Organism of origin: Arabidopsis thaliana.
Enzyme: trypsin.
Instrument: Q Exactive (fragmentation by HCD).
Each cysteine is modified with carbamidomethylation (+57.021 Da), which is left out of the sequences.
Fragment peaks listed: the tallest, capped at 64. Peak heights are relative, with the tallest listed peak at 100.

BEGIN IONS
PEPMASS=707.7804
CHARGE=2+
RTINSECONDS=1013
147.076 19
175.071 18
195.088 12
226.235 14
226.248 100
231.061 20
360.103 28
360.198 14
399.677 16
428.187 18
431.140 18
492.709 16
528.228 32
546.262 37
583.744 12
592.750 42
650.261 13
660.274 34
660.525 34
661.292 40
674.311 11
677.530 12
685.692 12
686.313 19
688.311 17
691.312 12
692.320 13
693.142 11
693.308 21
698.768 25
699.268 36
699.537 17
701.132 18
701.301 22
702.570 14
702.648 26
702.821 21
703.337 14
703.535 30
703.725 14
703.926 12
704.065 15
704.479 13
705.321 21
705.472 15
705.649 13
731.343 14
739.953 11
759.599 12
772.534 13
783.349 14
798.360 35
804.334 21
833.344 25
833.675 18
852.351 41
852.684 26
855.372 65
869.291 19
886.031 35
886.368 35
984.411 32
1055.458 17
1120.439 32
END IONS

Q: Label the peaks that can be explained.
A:
mz,ion
855.37,y9
592.75,y12^2
661.29,y7
546.26,y6
699.27,p-17^2
984.41,y10
528.23,y11^2
360.10,b3
698.77,p-18^2
231.06,b2
869.29,b8
428.19,y9^2
431.14,b4
1055.46,y11
492.71,y10^2
399.68,y8^2
360.20,y4
650.26,y13^2
583.74,y12-18^2

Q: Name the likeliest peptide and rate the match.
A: DDEAEGHDGEAGGR, probability 99%